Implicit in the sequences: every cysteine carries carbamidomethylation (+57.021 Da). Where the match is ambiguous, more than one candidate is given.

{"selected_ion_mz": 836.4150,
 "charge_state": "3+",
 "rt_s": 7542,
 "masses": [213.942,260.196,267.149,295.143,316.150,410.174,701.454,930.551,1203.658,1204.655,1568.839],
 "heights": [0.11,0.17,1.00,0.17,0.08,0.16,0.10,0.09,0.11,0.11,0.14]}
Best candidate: FFDSIDDVPMHCITQGLGTILK
Posterior probability: 0.90
Other possibilities: n/a
Modifications: only the fixed ones
Formula: C112H175N27O34S2
Theoretical neutral mass: 2506.2236 Da
Error: -0.2 ppm
Share of listed intensity explained: 95%
Bond coverage: 7 of 21
Residues the ladder does not order: S4-V8, P9-H11, C12-I13, T14-Q15, G16-I20, L21-K22
Annotation:
m/z 260.196: y2
m/z 267.149: a2
m/z 295.143: b2
m/z 316.150: int DSI
m/z 410.174: b3
m/z 701.454: y7
m/z 930.551: y9
m/z 1203.658: y11
m/z 1204.655: y11 iso1
m/z 1568.839: y14

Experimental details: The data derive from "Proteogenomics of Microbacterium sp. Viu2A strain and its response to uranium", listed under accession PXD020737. organism=Microbacterium sp. Recorded for this sample: strain: Viu2A. The proteins underwent trypsin digestion. Run on Q Exactive HF.